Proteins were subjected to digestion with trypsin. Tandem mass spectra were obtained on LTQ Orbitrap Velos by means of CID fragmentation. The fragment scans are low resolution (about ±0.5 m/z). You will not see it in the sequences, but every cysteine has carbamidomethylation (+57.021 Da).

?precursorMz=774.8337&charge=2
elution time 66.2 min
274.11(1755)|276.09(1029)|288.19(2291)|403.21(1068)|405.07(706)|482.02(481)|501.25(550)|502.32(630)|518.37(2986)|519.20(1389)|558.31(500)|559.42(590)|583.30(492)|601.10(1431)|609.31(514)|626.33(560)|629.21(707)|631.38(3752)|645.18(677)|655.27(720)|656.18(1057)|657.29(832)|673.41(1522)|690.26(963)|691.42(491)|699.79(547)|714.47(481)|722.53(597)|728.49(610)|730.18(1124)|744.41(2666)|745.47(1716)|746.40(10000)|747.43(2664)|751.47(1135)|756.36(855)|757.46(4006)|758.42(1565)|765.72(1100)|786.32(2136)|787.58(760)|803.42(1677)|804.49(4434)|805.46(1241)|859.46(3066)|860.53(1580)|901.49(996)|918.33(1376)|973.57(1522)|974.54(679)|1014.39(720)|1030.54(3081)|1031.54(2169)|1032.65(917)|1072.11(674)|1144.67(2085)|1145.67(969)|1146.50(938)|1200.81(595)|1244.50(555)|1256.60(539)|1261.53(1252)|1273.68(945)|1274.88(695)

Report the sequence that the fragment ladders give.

The precursor at m/z 774.8337, charge 2+, has a neutral mass of 1547.653 Da.

From a start of water plus a proton (19.018), the y ions read from the C-terminal end:
y2 288.19: +269.17 = perhaps L/I + R (order unknown)
y3 403.21: +115.02 = D
y4 518.37: +115.16 = D
y5 631.38: +113.01 = L/I
y6 746.40: +115.02 = D
y7 859.46: +113.06 = L/I
y8 973.57: +114.11 = N
y9 1030.54: +56.97 = G
y10 1144.67: +114.13 = N
y11 1273.68: +129.01 = E
Mass difference, last y ion to MH+: 274.98 = perhaps C(+57.02) + D, or F + K/Q, or K/Q + M(+15.99) (order unknown)

Here is the b series, read from the N-terminus and starting from a proton (1.007):
b2 276.09: +275.08 = perhaps C(+57.02) + D, or F + K/Q, or K/Q + M(+15.99) (order unknown)
b3 405.07: +128.98 = E
b4 519.20: +114.13 = N
b6 690.26: +171.06 = perhaps G + N (order unknown)
b7 803.42: +113.16 = L/I
b8 918.33: +114.91 = D
b10 1146.50: +228.17 = perhaps D + L/I, or E + V, or M + P, or N + N (order unknown)
b11 1261.53: +115.03 = D
From the last b ion to the whole peptide (MH+ - H2O): 269.12 = perhaps L/I + R (order unknown)

Partial sequence: <gap 275.08>ENGNLDLDD<gap 269.17>. L is written for L/I.

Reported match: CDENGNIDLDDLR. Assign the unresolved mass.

Gap 275.08 -> C(cam)D (275.058)
Gap 269.17 -> LR (269.185)
The whole peptide comes to 1547.652 Da, against 1547.653 measured.

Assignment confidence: very strong, 99%
Identified fragments: 746.40 (y6+), 631.38 (y5+), 1030.54 (y9+), 859.46 (y7+), 518.37 (y4+), 747.43 (y6+ M+1), 288.19 (y2+), 786.32 (b7-NH3+), 1144.67 (y10+), 803.42 (b7+), 860.53 (y7+ M+1), 973.57 (y8+), 519.20 (b4+), 918.33 (b8+), 1261.53 (b11+), 765.72 (parent-H2O++), 403.21 (y3+), 276.09 (b2+), 1145.67 (y10+ M+1), 690.26 (b6+), 1273.68 (y11+), 1146.50 (b10+), 1014.39 (b9-NH3+), 405.07 (b3+), 1274.88 (y11+ M+1), 974.54 (y8+ M+1), 728.49 (y6-H2O+), 1244.50 (b11-NH3+), 1256.60 (y11-NH3+), 558.31 (b5-H2O+), 691.42 (b6+ M+1)